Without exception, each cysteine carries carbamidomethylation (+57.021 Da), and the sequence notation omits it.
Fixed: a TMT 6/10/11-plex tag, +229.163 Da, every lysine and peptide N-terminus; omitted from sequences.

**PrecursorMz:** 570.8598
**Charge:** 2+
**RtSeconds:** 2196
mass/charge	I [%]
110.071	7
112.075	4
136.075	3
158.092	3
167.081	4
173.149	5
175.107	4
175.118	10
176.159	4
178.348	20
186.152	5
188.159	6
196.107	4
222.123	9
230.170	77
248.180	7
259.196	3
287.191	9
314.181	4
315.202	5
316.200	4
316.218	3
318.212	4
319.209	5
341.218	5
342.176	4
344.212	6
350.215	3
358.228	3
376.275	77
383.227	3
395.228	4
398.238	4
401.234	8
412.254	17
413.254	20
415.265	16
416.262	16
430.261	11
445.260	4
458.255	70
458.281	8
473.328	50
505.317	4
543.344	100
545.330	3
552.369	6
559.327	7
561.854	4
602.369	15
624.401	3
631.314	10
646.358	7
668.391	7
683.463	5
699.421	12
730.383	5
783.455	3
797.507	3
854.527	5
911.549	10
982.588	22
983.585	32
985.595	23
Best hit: GGGGLPPK
Match probability: 99%
Matched intensity: 42%; Backbone bonds with an ion: 6 of 7; Stretches of unproven order: L5-P6
Peak labels:
| m/z | ion |
|---|---|
| 230.170 | intact tag |
| 259.196 | a1 |
| 287.191 | b1 |
| 316.218 | a2 |
| 344.212 | b2 |
| 376.275 | y1 |
| 383.227 | b3-H2O |
| 401.234 | b3 |
| 430.261 | a4 |
| 458.255 | b4 |
| 473.328 | y2 |
| 552.369 | y3-H2O |
| 561.854 | parent-H2O++ |
| 668.391 | b6 |
| 683.463 | y4 |
| 797.507 | y6 |
| 854.527 | y7 |

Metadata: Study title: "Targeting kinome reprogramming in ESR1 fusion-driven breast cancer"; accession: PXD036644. The study's record names Homo sapiens and Mus musculus. Sample conditions: material: patient-derived xenograft tumor; clinical group: ER-positive breast cancer; fraction: 05. Proteins were cut into peptides with trypsin. Tandem mass spectra were obtained on LTQ Orbitrap by means of HCD fragmentation.